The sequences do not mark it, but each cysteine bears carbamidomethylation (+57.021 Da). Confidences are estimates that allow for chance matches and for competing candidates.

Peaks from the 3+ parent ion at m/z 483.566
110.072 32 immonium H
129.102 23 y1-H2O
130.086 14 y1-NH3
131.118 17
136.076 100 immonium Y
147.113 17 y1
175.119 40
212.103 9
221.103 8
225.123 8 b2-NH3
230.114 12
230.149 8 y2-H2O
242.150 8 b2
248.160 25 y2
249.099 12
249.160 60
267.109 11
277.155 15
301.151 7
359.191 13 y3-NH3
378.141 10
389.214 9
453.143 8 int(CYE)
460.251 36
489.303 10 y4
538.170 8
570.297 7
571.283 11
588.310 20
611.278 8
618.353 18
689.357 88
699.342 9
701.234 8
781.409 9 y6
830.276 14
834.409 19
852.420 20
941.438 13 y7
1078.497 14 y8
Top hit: LQEHCYELQTK
Assignment confidence: 99%
Mods: only the fixed ones
Matched intensity: 39%
Bonds covered: 7 of 10
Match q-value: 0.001
Neutral mass: 1447.676 Da
Stretches of unproven order: L1-Q2, Y6-E7, L8-Q9

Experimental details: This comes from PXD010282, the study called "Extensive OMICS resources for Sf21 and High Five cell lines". The study's record names Spodoptera frugiperda and Trichoplusia ni. Cell pellets lysed by sonication in RapiGest, reduced/alkylated, TCA precipitated, LysC/trypsin digested, HLB desalted, offline high-pH RP fractionation into 10 pooled fractions; nanoLC-MS/MS DDA HCD on Orbitrap Fusion Lumos. Conditions of this sample: strain: Sf21; material: cells; extract: tryptic peptides, high pH reversed-phase prefractionated; method: MaxQuant Andromeda peak list, HCD FTMS. Enzyme: trypsin. Fragment m/z values are singly charged equivalents where a charge could be assigned, and as recorded otherwise.